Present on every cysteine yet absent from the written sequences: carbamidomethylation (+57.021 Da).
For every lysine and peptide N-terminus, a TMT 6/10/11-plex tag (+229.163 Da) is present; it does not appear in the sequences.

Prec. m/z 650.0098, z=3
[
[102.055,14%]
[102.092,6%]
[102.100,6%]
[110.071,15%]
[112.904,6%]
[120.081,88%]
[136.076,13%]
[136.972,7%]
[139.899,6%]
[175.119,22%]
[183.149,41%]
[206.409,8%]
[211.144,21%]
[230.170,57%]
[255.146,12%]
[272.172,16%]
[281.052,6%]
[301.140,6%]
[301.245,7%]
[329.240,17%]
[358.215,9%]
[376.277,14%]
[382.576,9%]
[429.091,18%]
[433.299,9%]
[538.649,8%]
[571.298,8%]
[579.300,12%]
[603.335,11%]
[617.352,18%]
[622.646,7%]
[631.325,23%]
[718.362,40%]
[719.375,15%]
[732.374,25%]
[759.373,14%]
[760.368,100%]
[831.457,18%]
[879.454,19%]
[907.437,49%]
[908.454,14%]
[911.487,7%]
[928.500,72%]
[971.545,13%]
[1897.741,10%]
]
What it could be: {"ANSEEFIPIFANNPR": "confident, 99%"}
Mods: only the fixed ones; Monoisotopic mass: 1947.0053 Da; Matched intensity: 66%; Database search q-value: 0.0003; Protein match: Vacuolar protein sorting-associated protein 11 homolog (Vps11, D3ZTB4); Location: 588-602; Neutral mass: 1947.008 Da; Order not shown by the fragments: A1-E4, P8-I9, A11-N13
Fragment ions:
b5 760.368
imm F 120.081
y8 928.500
intact tag 230.170
b6 907.437
internal-IP-CO 183.149
y6 718.362
a5 732.374
b4 631.325
y1 175.119
internal-IP 211.144
y2 272.172
imm E 102.055
y2-NH3 255.146
a4 603.335
internal-FIP 358.215
y5 571.298

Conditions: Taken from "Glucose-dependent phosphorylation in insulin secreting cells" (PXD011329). Taxonomy: Rattus norvegicus. The sample: strain: INS-1E; material: cell lysate; medium: Krebs-Ringer bicarbonate HEPES buffer; multiplexed conditions: high glucose 16.7 mM and low glucose 2.5 mM at 5, 30 and 60 min. Digestion protease: trypsin. MS instrument: LTQ Orbitrap Elite.